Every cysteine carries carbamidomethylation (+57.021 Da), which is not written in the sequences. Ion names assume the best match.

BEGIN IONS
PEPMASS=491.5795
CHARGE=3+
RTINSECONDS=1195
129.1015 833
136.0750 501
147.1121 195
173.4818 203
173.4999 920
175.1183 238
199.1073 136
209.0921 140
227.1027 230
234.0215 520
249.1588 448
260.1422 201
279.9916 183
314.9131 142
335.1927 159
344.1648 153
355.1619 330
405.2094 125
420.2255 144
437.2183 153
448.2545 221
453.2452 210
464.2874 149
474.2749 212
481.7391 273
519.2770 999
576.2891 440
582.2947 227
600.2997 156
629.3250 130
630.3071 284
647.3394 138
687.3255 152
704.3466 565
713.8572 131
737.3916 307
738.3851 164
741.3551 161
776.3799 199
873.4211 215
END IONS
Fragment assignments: 147.1121 y1+ | 335.1927 y3+ | 519.2770 y5+ | 260.1422 y5++ | 647.3394 y6+ | 776.3799 y7+ | 873.4211 y8+ | 437.2183 y8++ | 600.2997 b5+ | 129.1015 y1-H2O+ | 629.3250 y6-H2O+ | 630.3071 y6-NH3+ | 355.1619 b3-NH3+ | 453.2452 b4-H2O+ | 582.2947 b5-H2O+
Best hit: EKNVEPEQPSTSK
Certainty: near certain
Modified residues: none | Molecular formula: C61H101N17O25 | Theoretical neutral mass: 1471.7155 Da | Precursor mass error: +0.8 ppm | Share of listed intensity explained: 39% | Bond coverage: 6 of 12 | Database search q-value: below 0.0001 | Precursor neutral mass: 1471.717 Da | Order taken from the database: E1-E5, P9-S10, T11-S12

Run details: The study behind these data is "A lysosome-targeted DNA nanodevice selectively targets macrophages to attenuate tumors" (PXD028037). Source organism: Mus musculus. The proteins were cleaved with trypsin. The peptide ions were fragmented by HCD; the mass spectrometer was Orbitrap Fusion Lumos.